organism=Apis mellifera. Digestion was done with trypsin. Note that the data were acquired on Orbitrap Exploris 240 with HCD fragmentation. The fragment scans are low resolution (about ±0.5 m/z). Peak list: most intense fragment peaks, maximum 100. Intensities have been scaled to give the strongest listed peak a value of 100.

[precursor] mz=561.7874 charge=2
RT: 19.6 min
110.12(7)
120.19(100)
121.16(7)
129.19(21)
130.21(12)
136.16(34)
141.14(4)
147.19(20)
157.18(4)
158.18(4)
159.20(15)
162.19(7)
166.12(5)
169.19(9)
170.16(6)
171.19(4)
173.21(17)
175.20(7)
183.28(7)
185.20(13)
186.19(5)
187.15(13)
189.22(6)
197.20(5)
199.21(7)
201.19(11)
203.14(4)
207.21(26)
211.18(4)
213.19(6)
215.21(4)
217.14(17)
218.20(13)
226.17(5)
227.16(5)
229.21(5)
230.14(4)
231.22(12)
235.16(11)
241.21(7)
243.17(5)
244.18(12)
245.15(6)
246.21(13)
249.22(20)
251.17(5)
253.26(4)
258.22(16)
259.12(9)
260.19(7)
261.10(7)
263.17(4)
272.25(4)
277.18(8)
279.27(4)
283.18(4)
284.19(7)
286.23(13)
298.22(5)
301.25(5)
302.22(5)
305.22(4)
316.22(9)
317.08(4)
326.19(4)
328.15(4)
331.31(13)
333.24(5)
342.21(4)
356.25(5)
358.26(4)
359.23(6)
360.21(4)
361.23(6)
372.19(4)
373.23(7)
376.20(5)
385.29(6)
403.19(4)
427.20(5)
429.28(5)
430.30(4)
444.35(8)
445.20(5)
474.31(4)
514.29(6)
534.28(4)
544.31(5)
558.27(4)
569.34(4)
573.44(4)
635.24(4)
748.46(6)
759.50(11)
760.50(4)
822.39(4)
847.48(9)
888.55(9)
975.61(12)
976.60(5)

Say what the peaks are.
147.19 = y1 +K; 218.20 = y2 +A; 331.31 = y3 +L; 444.35 = y4 +I; 573.44 = y5 +E; 759.50 = y7 +GE; 888.55 = y8 +E; 975.61 = y9 +S; 235.16 = b2 +FS; 129.19 = y1-H2O; 201.19 = y2-NH3; 217.14 = b2-H2O; 403.19 = b4-H2O; 207.21 = a2; 760.50 = y7 isotope

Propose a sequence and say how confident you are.
FSEGEEILAK [99%]

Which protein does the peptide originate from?
Delta(14)-sterol reductase isoform X1 (LOC724925, A0A7M7L923), residues 47 to 56.

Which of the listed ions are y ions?
y1, y2, y3, y4, y5, y7, y8 and y9.